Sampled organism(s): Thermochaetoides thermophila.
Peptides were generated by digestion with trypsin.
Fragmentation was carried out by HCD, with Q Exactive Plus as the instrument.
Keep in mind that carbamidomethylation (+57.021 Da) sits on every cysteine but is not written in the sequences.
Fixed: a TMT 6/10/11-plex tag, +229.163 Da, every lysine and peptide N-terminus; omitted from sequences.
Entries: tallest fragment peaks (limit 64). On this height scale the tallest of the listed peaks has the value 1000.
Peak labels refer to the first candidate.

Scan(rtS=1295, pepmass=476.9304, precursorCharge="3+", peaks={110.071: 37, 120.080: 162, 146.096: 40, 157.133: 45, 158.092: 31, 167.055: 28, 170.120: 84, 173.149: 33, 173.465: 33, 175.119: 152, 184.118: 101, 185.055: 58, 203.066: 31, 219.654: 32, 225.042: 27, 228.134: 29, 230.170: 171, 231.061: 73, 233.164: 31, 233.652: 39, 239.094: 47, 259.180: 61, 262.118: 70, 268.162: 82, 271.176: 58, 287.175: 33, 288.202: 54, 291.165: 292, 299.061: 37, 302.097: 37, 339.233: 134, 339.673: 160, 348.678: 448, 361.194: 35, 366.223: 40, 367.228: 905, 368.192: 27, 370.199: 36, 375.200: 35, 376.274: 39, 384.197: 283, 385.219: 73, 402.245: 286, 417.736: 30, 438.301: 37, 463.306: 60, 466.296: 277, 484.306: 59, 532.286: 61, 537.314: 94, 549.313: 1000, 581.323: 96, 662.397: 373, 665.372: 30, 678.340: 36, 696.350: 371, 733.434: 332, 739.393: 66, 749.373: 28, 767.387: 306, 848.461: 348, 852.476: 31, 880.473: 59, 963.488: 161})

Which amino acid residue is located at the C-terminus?
Arginine (R).

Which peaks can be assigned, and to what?
175.119 [y1]; 288.202 [y2]; 402.245 [y3]; 549.313 [y4]; 662.397 [y5]; 733.434 [y6]; 848.461 [y7]; 963.488 [y8]; 367.228 [b1]; 184.118 [b1^2]; 466.296 [b2]; 233.652 [b2^2]; 581.323 [b3]; 291.165 [b3^2]; 696.350 [b4]; 348.678 [b4^2]; 767.387 [b5]; 384.197 [b5^2]; 880.473 [b6]; 158.092 [y1-17]; 271.176 [y2-17]; 385.219 [y3-17]; 532.286 [y4-17]; 678.340 [b4-18]; 339.673 [b4-18^2]; 749.373 [b5-18]; 339.233 [a1]; 438.301 [a2]; 739.393 [a5]; 852.476 [a6]; 203.066 [internal N(deam)D-28]; 228.134 [internal NL]; 231.061 [internal N(deam)D]; 262.118 [internal FN]; 302.097 [internal N(deam)DA]; 375.200 [internal LFN]; 110.071 [imm H]; 120.080 [imm F]; 230.170 [whole tag]

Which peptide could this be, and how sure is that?
HVN(deam)DALFNLR
Probability correct: 0.99